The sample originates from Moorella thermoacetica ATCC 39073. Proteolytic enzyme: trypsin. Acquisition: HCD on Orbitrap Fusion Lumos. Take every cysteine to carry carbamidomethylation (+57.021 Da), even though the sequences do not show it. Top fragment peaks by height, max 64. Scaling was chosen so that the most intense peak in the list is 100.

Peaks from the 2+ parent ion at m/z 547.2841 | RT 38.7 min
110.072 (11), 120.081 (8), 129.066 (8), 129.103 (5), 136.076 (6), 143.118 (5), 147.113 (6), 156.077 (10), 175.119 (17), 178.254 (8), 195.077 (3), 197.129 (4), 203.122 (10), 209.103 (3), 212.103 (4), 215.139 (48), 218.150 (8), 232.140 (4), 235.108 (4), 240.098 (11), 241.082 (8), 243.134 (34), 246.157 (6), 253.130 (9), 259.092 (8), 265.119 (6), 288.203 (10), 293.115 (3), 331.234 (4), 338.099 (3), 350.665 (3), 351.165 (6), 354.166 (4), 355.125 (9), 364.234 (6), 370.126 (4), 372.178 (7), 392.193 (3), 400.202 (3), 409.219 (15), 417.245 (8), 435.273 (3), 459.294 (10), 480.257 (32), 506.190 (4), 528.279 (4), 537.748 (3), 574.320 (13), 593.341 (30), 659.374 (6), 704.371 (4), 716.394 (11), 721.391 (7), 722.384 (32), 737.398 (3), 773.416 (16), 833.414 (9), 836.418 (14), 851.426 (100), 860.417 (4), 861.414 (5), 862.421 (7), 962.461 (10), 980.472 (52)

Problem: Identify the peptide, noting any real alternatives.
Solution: IEEELAYAR (prob. 90%)

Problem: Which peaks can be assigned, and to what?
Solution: 175.119 -> y1 +R | 246.157 -> y2 +A | 409.219 -> y3 +Y | 480.257 -> y4 +A | 593.341 -> y5 +L | 722.384 -> y6 +E | 851.426 -> y7 +E | 980.472 -> y8 +E | 243.134 -> b2 +IE | 372.178 -> b3 +E | 392.193 -> y3-NH3 | 704.371 -> y6-H2O | 833.414 -> y7-H2O | 962.461 -> y8-H2O | 354.166 -> b3-H2O | 215.139 -> a2 | 235.108 -> internal AY | 241.082 -> internal EE-H2O | 259.092 -> internal EE | 136.076 -> Y immonium
Another precursor seems to contribute: IIHATSNEGGLEELR/3 at m/z 546.95, with 288.203 -> y2 | 364.234 -> b3 | 417.245 -> y3 | 435.273 -> b4 | 659.374 -> y5 | 716.394 -> y6 | 737.398 -> b7 | 773.416 -> y7